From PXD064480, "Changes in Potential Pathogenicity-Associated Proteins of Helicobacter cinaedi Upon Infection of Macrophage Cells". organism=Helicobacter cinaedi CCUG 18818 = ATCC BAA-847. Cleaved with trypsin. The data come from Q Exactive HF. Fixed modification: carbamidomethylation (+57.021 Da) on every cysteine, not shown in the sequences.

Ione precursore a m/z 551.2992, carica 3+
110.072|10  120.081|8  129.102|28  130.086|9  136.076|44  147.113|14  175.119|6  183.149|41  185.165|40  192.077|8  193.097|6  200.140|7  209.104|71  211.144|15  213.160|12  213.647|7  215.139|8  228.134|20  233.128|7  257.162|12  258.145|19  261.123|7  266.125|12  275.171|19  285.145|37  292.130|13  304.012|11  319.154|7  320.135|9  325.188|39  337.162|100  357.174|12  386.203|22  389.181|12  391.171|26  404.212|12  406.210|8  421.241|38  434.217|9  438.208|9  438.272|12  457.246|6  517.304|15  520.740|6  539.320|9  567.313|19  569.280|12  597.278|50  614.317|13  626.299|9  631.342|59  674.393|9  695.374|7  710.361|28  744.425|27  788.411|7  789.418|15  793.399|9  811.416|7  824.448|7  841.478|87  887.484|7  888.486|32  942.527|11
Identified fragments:
110.07	imm. H
129.10	y1-H2O
130.09	y1-NH3
136.08	imm. Y
147.11	y1
183.15	PI-CO internal
200.14	IN-CO internal
209.10	b2
211.14	PI internal
215.14	IT internal
228.13	IN internal
233.13	PY-CO internal
257.16	y2-H2O
258.15	y2-NH3
261.12	PY internal
266.13	HQ internal
275.17	y2
319.15	b3-H2O
320.14	b3-NH3
325.19	PIN internal
337.16	b3
357.17	NLE internal
386.20	y3-H2O
389.18	QPY internal
404.21	y3
406.21	b7^2
421.24	y7^2
434.22	b4
438.27	PINL internal
517.30	y4
567.31	PINLE internal
569.28	a5
597.28	b5
614.32	y5-NH3
631.34	y5
695.37	PINLEQ internal
710.36	b6
744.43	y6
793.40	b7-H2O
811.42	b7
824.45	y7-NH3
841.48	y7
942.53	y8
Peptide call: AHQPYITPINLEQK
Confidence: high
Formula: C75H118N20O22
Monoisotopic mass: 1650.8730 Da
Precursor mass error: +1.7 ppm
Intensity explained: 77%
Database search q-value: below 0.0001
Neutral mass: 1650.876 Da
Residues whose order the peaks leave open: A1-H2